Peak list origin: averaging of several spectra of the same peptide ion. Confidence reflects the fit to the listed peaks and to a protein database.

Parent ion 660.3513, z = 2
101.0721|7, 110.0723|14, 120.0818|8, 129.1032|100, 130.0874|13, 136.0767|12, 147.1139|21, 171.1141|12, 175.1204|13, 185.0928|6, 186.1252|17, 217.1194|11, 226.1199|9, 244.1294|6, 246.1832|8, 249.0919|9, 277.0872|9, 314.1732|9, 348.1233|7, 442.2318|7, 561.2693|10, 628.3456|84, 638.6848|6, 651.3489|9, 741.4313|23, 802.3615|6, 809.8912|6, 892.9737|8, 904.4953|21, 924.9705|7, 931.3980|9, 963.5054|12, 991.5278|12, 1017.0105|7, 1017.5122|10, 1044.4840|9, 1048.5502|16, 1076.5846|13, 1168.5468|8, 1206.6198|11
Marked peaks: 175.12 (y1), 628.35 (y5), 741.43 (y6), 904.50 (y7), 991.53 (y8), 1048.55 (y9), 1206.62 (y11), 171.11 (b2), 561.27 (b6-H2O), 651.35 (precursor-H2O 2+), 101.07 (Imm-Q), 136.08 (Imm-Y)
Best match: IGTGSYLPEQVR (99%)
Mods: none
Molecular formula: C58H94N16O19
Monoisotopic mass: 1318.6881 Da
Bonds covered: 8 of 11
Organism: Escherichia coli

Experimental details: Organism(s): Escherichia coli. The data were collected using HCD fragmentation.